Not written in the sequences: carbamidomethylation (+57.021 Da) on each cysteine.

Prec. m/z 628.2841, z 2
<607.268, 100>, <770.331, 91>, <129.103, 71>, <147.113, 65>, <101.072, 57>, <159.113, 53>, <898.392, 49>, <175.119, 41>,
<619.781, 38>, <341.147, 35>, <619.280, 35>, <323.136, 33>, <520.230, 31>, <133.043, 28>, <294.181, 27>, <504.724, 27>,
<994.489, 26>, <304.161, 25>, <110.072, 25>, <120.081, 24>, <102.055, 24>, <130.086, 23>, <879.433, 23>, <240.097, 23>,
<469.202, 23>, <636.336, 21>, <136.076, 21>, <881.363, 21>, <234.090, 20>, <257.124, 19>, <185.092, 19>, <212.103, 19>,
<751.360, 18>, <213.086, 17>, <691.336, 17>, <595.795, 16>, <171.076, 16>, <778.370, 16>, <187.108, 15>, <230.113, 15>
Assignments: 147.113 y(1), 294.181 y(2), 636.336 y(6), 751.360 y(7), 994.489 y(9), 129.103 y(1)-H2O, 130.086 y(1)-NH3, 133.043 a(1), 234.090 a(2), 619.280 parent-H2O++, 120.081 immonium F, 619.781 parent-H2O++ iso1
What it could be:
#1 CTDKDSPGTFK 0.99
Mods: only the fixed ones
Calculated monoisotopic mass: 1254.5551 Da
Observed mass: 1254.554 Da

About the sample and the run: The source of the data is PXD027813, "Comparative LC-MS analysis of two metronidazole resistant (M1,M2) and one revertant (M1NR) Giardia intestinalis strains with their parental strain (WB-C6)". The sample analysed here came from Giardia lamblia ATCC 50803. Sample conditions: material: trophozoite cells; medium: TYI-S-33; strain: WB-C6; genotype: parental, metronidazole sensitive. Proteolysis: trypsin. Spectra were recorded on Q Exactive Plus using HCD fragmentation.